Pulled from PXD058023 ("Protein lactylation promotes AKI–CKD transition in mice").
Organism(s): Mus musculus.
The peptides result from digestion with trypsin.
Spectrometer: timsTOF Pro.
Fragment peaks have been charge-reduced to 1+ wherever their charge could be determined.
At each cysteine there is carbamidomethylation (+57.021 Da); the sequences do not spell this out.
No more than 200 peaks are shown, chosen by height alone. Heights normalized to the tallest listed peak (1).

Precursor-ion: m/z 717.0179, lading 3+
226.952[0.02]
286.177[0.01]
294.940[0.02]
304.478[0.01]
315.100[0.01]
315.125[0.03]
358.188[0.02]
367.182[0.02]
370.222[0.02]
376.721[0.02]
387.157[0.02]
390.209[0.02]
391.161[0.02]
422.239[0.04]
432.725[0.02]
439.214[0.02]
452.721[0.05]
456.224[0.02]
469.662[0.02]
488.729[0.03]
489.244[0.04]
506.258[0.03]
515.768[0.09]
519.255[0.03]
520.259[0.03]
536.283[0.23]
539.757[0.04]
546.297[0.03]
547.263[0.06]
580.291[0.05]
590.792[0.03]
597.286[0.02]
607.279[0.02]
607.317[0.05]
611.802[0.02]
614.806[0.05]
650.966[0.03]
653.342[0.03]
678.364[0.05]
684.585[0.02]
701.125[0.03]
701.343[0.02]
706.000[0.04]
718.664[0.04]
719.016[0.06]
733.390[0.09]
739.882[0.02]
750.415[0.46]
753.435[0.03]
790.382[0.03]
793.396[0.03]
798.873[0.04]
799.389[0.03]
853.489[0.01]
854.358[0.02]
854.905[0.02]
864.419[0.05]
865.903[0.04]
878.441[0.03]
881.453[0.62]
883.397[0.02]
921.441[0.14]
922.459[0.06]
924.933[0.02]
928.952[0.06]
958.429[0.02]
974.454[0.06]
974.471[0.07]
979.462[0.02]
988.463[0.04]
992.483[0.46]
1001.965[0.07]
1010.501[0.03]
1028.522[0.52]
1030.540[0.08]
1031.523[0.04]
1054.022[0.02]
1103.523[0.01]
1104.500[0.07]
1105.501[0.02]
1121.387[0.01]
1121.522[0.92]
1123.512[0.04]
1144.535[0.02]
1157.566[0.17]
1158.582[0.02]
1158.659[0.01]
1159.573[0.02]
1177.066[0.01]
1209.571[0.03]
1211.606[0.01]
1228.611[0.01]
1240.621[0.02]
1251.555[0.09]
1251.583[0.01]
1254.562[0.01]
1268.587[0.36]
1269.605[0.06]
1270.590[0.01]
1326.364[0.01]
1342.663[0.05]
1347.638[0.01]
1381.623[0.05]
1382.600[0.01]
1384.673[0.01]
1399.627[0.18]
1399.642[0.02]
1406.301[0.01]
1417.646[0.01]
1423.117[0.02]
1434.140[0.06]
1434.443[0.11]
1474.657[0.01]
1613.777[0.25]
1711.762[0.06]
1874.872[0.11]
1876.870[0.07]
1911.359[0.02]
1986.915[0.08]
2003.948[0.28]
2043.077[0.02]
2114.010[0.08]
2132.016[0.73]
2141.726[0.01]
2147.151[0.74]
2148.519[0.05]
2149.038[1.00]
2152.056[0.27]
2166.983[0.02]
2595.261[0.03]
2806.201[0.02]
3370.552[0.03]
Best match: EVHIQAENAEFMK[hydroxyisobutyryl]NFQK
Estimated confidence: fairly confident
Alternatives: nothing close
Bond coverage: 12 of 16 | Protein: Heme oxygenase 1 (Hmox1, P14901) | Position in protein: 23-39
Peak assignments: 422.24 is y3, 506.26 is y7-NH3(2+), 519.26 is y4-NH3, 536.28 is y4, 607.32 is b5, 614.81 is y9(2+), 678.36 is b6, 733.39 is y5-NH3, 750.42 is y5, 790.38 is b7-NH3, 798.87 is b13-NH3(2+), 881.45 is y6, 921.44 is b8, 974.47 is b9-H2O, 992.48 is b9, 1001.97 is b16(2+), 1010.50 is y16(2+), 1028.52 is y7, 1103.52 is b10-H2O, 1104.50 is b10-NH3, 1105.50 is b10-NH3 M+1, 1121.52 is b10, 1157.57 is y8, 1228.61 is y9, 1251.56 is b11-NH3, 1268.59 is b11, 1381.62 is b12-H2O, 1382.60 is b12-NH3, 1399.63 is b12, 1613.78 is b13, 1874.87 is b15, 2149.04 is precursor